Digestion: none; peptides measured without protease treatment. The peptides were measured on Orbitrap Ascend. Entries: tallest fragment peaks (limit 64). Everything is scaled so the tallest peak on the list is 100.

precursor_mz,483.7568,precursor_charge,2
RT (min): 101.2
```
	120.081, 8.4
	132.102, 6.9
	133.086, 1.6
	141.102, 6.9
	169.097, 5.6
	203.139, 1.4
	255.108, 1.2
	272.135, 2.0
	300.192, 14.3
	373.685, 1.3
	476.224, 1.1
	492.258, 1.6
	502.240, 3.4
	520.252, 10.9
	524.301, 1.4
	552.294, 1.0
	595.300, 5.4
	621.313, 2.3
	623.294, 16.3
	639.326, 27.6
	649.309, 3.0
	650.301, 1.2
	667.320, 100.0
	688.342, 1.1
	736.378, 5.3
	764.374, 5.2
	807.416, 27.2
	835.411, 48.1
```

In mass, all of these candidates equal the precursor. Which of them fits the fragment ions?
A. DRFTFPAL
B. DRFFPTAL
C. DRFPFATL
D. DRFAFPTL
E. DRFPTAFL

A
Matched b and y ion counts: 8 for A, 5 for B, 3 for C, 3 for D and 4 for E.

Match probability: 0.99
Peaks accounted for:
* 120.081 = F immonium
* 132.102 = y1
* 141.102 = PA-CO internal
* 169.097 = PA internal
* 203.139 = y2
* 255.108 = b2-NH3
* 272.135 = b2
* 300.192 = y3
* 373.685 = b6-H2O^2
* 492.258 = a4
* 502.240 = b4-H2O
* 520.252 = b4
* 552.294 = RFTF internal
* 639.326 = a5
* 649.309 = b5-H2O
* 667.320 = b5
* 736.378 = a6
* 764.374 = b6
* 807.416 = a7
* 835.411 = b7